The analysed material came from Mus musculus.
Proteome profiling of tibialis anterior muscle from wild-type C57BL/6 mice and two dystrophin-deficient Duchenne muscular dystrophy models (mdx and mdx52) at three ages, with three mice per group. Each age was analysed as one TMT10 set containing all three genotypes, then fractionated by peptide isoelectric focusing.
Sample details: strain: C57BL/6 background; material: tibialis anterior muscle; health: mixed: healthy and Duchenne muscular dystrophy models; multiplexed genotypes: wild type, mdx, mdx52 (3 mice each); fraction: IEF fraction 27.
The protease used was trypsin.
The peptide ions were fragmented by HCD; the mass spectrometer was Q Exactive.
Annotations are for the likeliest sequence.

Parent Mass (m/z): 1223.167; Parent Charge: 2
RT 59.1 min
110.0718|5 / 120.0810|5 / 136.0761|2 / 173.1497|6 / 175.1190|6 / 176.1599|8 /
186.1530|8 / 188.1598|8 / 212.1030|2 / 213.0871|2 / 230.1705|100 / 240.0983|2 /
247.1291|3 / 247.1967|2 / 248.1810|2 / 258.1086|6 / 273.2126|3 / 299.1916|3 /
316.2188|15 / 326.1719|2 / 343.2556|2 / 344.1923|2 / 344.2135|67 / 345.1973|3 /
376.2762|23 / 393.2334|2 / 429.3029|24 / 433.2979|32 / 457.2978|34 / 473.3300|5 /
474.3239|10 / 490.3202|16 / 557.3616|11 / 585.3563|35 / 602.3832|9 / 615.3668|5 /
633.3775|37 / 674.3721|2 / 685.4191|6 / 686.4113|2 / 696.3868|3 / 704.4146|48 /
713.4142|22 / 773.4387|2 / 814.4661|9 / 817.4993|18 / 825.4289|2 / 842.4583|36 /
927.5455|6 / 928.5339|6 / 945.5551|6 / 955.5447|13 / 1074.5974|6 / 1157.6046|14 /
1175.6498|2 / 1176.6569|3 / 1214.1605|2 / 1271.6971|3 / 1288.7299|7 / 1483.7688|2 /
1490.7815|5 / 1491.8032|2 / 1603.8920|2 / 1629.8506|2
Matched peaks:
| m/z | ion |
|---|---|
| 376.2762 | y1 +K[TMT6plex] |
| 433.2979 | y2 +G |
| 490.3202 | y3 +G |
| 633.3775 | y4 +E[Methyl] |
| 704.4146 | y5 +A |
| 817.4993 | y6 +I |
| 945.5551 | y7 +Q |
| 1074.5974 | y8 +E |
| 1175.6498 | y9 +T |
| 1288.7299 | y10 +L |
| 1490.7815 | y12 +SD |
| 344.2135 | b1 +[TMT6plex]-N |
| 457.2978 | b2 +L |
| 585.3563 | b3 +Q |
| 713.4142 | b4 +Q |
| 842.4583 | b5 +E |
| 955.5447 | b6 +I |
| 1157.6046 | b8 +SD |
| 615.3668 | y4-H2O |
| 686.4113 | y5-H2O |
| 927.5455 | y7-H2O |
| 928.5339 | y7-NH3 |
| 1271.6971 | y10-NH3 |
| 696.3868 | b4-NH3 |
| 825.4289 | b5-NH3 |
| 316.2188 | a1 |
| 429.3029 | a2 |
| 557.3616 | a3 |
| 685.4191 | a4 |
| 814.4661 | a5 |
| 1214.1605 | prec-H2O++ |
| 240.0983 | QE-H2O internal |
| 258.1086 | QE internal |
| 230.1705 | tag ion |
| 1176.6569 | y9 13C |
Likeliest peptide: [TMT6plex]-NLQQEISDLTEQIAE[Methyl]GGK[TMT6plex] (confidence 90%)
PTMs: a TMT 6/10/11-plex tag on the N-terminus, methylation on E15 and a TMT 6/10/11-plex tag on K18 | Calculated mass: 2444.3164 Da | Explained intensity: 85% | Bonds covered: 16 of 17 | Precursor neutral mass: 2444.319 Da | Residues the ladder does not order: S7-D8